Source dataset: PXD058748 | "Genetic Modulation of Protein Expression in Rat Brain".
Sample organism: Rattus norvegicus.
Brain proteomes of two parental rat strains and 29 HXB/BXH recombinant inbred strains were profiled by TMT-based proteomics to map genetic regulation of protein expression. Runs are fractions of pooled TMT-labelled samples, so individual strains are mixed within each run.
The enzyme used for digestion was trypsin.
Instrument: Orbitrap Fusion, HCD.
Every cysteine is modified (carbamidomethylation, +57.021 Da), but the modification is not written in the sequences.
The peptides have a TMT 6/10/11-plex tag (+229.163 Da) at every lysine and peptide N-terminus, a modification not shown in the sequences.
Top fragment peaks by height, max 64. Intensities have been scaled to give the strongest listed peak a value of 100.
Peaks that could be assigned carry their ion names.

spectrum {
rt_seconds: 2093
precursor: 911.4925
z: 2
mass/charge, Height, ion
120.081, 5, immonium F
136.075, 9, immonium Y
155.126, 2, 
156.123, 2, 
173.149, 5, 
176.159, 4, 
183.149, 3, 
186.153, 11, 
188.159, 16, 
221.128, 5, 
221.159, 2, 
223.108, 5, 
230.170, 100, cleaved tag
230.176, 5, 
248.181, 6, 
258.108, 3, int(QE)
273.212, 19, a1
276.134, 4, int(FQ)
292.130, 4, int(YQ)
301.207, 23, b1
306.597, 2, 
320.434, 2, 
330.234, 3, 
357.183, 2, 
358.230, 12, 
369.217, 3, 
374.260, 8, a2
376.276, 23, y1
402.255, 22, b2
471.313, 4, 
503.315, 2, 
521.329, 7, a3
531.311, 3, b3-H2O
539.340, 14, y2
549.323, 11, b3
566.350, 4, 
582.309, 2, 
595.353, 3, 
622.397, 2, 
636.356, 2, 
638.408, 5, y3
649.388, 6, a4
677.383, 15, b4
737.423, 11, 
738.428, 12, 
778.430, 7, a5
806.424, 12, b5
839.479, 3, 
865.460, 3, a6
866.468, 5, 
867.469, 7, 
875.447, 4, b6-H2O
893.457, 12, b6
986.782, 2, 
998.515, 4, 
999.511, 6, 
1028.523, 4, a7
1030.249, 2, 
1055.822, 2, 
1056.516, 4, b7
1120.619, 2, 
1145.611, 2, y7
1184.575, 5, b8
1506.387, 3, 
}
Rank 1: ATFQESYQVYK, confident, 99%
Mods: only the fixed ones
Calculated mass: 1820.9714 Da
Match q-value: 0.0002
From protein: Arginyl-tRNA--protein transferase 1 (Ate1, A0A8I6AL43)
Organism: Rattus norvegicus
Observed mass: 1820.970 Da